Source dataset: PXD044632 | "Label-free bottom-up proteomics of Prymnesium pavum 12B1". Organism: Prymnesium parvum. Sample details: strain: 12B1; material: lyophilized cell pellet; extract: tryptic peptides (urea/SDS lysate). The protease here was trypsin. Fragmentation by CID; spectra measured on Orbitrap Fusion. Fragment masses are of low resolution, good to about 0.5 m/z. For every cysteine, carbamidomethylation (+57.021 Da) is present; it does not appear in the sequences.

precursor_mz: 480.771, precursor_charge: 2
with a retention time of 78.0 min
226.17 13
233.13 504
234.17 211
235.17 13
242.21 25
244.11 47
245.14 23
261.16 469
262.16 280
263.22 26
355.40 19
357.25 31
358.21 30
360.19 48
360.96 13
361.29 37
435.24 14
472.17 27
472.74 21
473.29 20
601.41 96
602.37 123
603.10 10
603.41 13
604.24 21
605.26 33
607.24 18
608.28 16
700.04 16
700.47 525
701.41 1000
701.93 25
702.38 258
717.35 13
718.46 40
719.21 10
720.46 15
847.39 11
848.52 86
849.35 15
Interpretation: LFVEDLPK, probability 0.99
Mods: none; Elemental formula: C46H73N9O13; Calculated mass: 959.5328 Da; Matched intensity: 41%; Bond coverage: 4 of 7; Taxon: Prymnesium parvum; Neutral mass: 959.527 Da
Annotated peaks: y2 = 244.11 | y3 = 357.25 | y5 = 601.41 | y6 = 700.47 | b2 = 261.16 | b3 = 360.19 | b5 = 604.24 | a2 = 233.13